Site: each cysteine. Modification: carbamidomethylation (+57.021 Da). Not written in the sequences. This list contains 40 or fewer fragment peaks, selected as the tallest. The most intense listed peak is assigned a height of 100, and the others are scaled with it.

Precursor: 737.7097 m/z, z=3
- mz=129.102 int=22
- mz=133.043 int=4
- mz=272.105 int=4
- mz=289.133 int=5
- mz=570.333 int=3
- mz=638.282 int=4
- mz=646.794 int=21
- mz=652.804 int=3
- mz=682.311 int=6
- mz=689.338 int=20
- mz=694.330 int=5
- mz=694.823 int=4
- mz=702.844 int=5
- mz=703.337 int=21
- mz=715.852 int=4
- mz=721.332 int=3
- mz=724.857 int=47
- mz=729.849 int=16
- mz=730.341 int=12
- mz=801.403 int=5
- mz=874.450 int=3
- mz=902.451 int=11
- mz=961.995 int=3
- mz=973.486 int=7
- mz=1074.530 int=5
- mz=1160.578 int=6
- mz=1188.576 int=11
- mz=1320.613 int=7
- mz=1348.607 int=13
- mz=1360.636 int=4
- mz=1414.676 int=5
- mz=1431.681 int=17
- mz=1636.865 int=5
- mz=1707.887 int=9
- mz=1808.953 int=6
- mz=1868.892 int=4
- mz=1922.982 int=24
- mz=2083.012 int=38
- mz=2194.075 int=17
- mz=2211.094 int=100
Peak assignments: {"Imm-C(cam)": 133.04, "b2-17": 272.11, "b2": 289.13, "b11-17^2": 638.28, "b11^2": 646.79, "b12-18^2": 694.33, "b12-17^2": 694.82, "b12^2": 703.34, "b13-18^2": 729.85, "b13-17^2": 730.34, "y17^2": 962.00, "y14": 1636.87, "y15": 1707.89, "y16": 1808.95, "y17": 1922.98, "y18": 2083.01, "precursor": 2211.09}
Best candidate: KCNTATCATQRLANFLVRS, 90%
Calculated monoisotopic mass: 2210.1048 Da | Bonds covered: 7 of 18 | Species: Mus musculus | Observed mass: 2210.107 Da

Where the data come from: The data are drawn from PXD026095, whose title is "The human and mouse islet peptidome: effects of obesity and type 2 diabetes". The study covers Homo sapiens and Mus musculus. The peptides were analyzed without enzymatic digestion. Instrument | Q Exactive.